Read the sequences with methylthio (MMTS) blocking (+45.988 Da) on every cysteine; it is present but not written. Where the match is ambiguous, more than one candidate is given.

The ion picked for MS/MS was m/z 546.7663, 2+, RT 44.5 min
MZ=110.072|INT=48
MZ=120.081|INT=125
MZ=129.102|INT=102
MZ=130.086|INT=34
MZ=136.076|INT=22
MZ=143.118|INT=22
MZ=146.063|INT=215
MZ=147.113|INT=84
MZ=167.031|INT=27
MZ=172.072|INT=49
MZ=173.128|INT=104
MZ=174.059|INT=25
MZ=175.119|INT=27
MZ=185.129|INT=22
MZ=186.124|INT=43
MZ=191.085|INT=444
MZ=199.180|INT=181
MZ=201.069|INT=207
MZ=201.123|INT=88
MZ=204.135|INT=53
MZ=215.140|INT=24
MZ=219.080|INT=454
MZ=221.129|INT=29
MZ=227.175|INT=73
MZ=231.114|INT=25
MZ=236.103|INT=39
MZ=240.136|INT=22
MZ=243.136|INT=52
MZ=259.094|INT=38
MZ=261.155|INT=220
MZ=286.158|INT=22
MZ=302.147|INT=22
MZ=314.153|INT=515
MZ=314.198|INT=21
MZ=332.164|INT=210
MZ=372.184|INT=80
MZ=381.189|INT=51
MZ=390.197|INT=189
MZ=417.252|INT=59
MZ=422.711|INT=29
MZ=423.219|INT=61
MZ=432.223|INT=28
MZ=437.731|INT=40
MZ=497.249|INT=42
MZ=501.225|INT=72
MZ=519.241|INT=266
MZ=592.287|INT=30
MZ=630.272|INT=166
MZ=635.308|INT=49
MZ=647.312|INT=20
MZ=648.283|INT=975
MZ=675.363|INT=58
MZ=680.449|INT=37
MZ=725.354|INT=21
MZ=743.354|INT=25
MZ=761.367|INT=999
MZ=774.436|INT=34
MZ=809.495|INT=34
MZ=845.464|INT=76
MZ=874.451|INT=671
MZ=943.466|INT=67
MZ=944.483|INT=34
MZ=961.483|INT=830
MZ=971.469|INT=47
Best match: MSLIEEEGGK (0.99)
Elemental formula: C45H77N11O18S
Error: +1.1 ppm
Bonds covered: 9 of 9
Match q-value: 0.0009
From protein: Glycogen phosphorylase, liver form (Pygl, P09811)
Location: 429-438
Protein's organism: Rattus norvegicus
Peak labels: 129.102 = y1-H2O, 130.086 = y1-NH3, 147.113 = y1, 173.128 = internal SL-CO, 186.124 = y2-H2O, 191.085 = a2, 199.180 = internal LI-CO, 201.069 = b2-H2O, 201.123 = internal SL, 204.135 = y2, 215.140 = internal IE-CO, 219.080 = b2, 227.175 = internal LI, 243.136 = internal IE, 259.094 = internal EE, 261.155 = y3, 314.153 = b3-H2O, 332.164 = b3, 372.184 = y4-H2O, 381.189 = y7^2+, 390.197 = y4, 437.731 = y8^2+, 501.225 = y5-H2O, 519.241 = y5, 630.272 = y6-H2O, 648.283 = y6, 743.354 = y7-H2O, 761.367 = y7, 874.451 = y8, 943.466 = y9-H2O, 961.483 = y9

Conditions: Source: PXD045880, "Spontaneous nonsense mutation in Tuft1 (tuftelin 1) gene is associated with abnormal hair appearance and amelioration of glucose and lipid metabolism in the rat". Organism of origin: Rattus norvegicus. Sample conditions: strain: BXH6 recombinant inbred; material: liver; genotype: wild type. enzyme=trypsin. Mass spectrometer: Orbitrap Exploris 480. Fragmentation method: HCD.